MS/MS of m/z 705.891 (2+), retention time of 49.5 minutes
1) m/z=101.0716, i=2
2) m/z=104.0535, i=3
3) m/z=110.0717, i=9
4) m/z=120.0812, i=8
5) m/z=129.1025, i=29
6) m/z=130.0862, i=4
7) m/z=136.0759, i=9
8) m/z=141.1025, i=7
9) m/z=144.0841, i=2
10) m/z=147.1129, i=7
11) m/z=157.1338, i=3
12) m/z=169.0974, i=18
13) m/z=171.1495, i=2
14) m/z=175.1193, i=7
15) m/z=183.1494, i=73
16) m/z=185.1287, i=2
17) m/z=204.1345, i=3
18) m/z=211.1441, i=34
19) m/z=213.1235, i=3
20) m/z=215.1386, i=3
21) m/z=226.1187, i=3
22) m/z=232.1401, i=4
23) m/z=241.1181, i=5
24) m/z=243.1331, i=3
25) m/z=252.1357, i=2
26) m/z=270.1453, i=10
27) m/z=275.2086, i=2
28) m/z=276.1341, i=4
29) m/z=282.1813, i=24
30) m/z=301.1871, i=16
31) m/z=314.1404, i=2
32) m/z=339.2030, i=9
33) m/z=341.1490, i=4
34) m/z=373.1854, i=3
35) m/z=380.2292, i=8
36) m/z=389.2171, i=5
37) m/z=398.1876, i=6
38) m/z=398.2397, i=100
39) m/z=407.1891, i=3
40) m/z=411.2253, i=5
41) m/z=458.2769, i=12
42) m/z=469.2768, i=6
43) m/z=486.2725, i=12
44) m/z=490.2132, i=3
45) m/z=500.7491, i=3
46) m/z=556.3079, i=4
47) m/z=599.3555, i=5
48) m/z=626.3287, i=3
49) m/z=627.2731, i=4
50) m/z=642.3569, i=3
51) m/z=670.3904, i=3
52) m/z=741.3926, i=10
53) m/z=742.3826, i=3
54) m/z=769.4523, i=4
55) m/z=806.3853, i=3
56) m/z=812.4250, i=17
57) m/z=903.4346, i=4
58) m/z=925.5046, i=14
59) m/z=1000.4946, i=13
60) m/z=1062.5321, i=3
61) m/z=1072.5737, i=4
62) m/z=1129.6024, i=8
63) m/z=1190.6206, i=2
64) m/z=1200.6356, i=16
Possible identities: {"PIAGFIAGQSAPPGK": "99%"}
Formula: C65H103N17O18 | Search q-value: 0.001 | Protein: Succinate--CoA ligase [ADP-forming] subunit alpha (sucD, Q1D6I8) | Protein positions: 232-246 | Residues the ladder does not order: P1-I2, G8-Q9
Marked peaks: y(1) at 147.11, y(2) at 204.13, y(3) at 301.19, y(4) at 398.24, y(5) at 469.28, y(6) at 556.31, y(8) at 741.39, y(9) at 812.43, y(10) at 925.50, y(11) at 1072.57, y(12) at 1129.60, y(13) at 1200.64, b(2) at 211.14, b(3) at 282.18, b(4) at 339.20, b(5) at 486.27, b(6) at 599.36, b(7) at 670.39, y(1)-H2O at 129.10, y(1)-NH3 at 130.09, y(4)-H2O at 380.23, b(13)-NH3 at 1190.62, a(2) at 183.15, a(5) at 458.28, internal AP-CO at 141.10, internal IA-CO at 157.13, internal AP at 169.10, internal IA at 185.13, internal PPG at 252.14, internal AGF at 276.13, internal IAGF at 389.22, Imm-Q at 101.07, Imm-F at 120.08

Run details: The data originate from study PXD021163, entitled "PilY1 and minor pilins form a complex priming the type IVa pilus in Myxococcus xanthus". This sample is of Myxococcus xanthus DK 1622 origin. Sample details: strain: DK1622 derivative. Peptides were generated by digestion with trypsin. Instrument used: Q Exactive.